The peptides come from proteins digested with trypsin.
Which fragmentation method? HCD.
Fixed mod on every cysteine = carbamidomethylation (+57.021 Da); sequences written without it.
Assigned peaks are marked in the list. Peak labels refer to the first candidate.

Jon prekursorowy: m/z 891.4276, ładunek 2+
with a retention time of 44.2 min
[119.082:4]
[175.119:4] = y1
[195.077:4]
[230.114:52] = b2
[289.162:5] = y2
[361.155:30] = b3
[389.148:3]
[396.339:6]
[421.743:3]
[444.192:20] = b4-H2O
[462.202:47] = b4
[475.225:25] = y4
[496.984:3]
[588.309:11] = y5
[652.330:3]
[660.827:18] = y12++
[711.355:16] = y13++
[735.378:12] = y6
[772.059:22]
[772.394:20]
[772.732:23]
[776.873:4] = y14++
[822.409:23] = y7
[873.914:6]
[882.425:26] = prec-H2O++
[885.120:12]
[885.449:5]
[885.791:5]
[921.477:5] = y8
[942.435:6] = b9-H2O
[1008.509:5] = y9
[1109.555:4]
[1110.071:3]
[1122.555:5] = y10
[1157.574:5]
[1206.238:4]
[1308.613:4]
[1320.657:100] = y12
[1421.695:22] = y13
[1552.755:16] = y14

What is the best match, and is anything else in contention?
- TQMTPTNSVSFLGENR: 0.99

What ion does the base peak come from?
m/z 1320.657: y12, the last 12 residues (PTNSVSFLGENR), charge 1+.

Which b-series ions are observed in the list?
b2, b3 and b4.

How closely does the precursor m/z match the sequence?
Theoretical m/z 891.4280; mass error -0.4 ppm.

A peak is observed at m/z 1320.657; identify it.
mz=1320.657; ion=y12; description=the last 12 residues (PTNSVSFLGENR), charge 1+